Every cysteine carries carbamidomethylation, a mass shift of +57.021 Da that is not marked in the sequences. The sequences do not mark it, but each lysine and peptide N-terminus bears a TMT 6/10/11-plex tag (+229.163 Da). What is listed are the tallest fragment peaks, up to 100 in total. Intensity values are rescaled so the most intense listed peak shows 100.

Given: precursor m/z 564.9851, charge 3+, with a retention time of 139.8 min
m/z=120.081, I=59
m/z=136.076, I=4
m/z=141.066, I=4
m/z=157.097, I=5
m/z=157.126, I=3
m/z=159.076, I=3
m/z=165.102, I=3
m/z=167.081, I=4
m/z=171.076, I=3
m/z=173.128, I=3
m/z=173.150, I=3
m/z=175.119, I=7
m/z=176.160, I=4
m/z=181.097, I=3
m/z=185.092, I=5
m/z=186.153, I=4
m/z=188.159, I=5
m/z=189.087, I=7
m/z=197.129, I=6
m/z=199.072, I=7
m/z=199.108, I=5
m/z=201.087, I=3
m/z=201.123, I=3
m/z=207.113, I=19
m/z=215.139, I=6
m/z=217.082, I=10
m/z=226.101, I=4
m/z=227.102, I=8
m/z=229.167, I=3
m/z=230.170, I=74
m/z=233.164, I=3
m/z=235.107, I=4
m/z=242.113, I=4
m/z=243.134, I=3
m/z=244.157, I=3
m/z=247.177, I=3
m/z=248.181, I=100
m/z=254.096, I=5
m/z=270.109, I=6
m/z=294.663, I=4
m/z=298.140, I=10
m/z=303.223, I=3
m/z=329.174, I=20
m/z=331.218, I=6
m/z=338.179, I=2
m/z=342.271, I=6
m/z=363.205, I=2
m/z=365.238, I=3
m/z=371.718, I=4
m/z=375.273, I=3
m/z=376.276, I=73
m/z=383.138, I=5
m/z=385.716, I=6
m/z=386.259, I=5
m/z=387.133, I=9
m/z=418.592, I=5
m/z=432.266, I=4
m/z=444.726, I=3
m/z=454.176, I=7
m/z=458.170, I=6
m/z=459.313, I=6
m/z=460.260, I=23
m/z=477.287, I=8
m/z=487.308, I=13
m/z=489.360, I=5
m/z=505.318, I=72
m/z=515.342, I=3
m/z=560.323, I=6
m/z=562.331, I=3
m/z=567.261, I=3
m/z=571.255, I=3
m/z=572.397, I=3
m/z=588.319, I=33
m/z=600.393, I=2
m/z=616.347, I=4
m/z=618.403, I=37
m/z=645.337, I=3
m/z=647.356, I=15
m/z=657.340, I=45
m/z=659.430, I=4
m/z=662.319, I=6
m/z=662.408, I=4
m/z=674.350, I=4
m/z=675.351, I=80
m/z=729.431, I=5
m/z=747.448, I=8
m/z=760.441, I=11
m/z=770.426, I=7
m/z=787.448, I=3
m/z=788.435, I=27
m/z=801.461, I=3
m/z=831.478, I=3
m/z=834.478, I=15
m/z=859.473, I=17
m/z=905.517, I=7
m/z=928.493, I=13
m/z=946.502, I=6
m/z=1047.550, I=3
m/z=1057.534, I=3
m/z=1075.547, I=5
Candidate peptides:
- TEQSLASELEK (prob. 0.99)
Elemental formula: C67[13C]8H127N15[15N]2O26
Theoretical neutral mass: 1691.9347 Da
Precursor error: -0.7 ppm
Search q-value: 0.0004
Organism: Homo sapiens
Precursor neutral mass: 1691.933 Da
Residues whose order the peaks leave open: none
Fragment ions:
internal AS-H2O: 141.066
internal AS: 159.076
internal SL-CO: 173.128
internal SE-CO: 189.087
internal SE-H2O: 199.072
internal SL: 201.123
internal EL-CO: 215.139
internal SE: 217.082
cleaved tag: 230.170
internal EL: 243.134
y2-H2O(2+): 244.157
a1: 303.223
b1: 331.218
y1: 376.276
a2: 432.266
b2: 460.260
y2-H2O: 487.308
y2: 505.318
a3: 560.323
b3: 588.319
y3-H2O: 600.393
y3: 618.403
a4: 647.356
b4-H2O: 657.340
b4: 675.351
y4-H2O: 729.431
y4: 747.448
a5: 760.441
b5-H2O: 770.426
b5: 788.435
a6: 831.478
y5: 834.478
b6: 859.473
y6: 905.517
b7-H2O: 928.493
b7: 946.502
a8: 1047.550
b8-H2O: 1057.534
b8: 1075.547

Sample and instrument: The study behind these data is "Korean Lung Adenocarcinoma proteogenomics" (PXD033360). The sample was obtained from Homo sapiens. The sample: material: lung tissue; clinical group: never-smoker lung adenocarcinoma without EGFR or ALK alteration; extract: tryptic peptides, high-pH reversed-phase fraction, global proteome; fraction: 22. The proteins were cleaved with trypsin. Mass spectrometer: Q Exactive. Fragmentation method: HCD.